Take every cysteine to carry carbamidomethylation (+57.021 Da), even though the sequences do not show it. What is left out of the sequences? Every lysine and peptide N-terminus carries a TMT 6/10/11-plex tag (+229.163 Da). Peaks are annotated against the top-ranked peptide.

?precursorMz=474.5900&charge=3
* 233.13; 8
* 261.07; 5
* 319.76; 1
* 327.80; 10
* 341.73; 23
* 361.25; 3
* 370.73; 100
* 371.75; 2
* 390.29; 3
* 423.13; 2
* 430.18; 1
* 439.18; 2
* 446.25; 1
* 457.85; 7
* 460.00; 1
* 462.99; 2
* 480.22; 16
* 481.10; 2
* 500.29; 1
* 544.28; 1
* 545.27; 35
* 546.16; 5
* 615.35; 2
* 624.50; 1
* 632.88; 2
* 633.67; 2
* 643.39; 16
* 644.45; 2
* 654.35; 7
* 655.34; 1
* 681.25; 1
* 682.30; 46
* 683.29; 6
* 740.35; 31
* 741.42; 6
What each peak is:
341.73: b4^2
361.25: b1
370.73: y6^2
390.29: b5^2
439.18: y7^2
480.22: y4
481.10: y4 13C
545.27: b3
546.16: b3 13C
615.35: b9-H2O^2
643.39: y5
644.45: y5 13C
654.35: a4
682.30: b4
683.29: b4 13C
740.35: y6
741.42: y6 13C
Putative IDs:
- MLAHPYGFTR: 99%
Elemental formula: C63[13C]4H101N16[15N]O15S
Theoretical neutral mass: 1420.7488 Da
Mass error: -0.5 ppm
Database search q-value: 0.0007
Precursor neutral mass: 1420.748 Da
Cleavage: one end was not made by the enzyme
Order not fixed by the main ion series: L2-A3, G7-R10

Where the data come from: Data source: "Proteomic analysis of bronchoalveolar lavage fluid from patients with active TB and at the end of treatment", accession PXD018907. The biological material was derived from Homo sapiens. The peptides come from proteins digested with trypsin. How were the spectra acquired? On Orbitrap Fusion Lumos, using CID. Fragment m/z values are accurate only to about 0.5.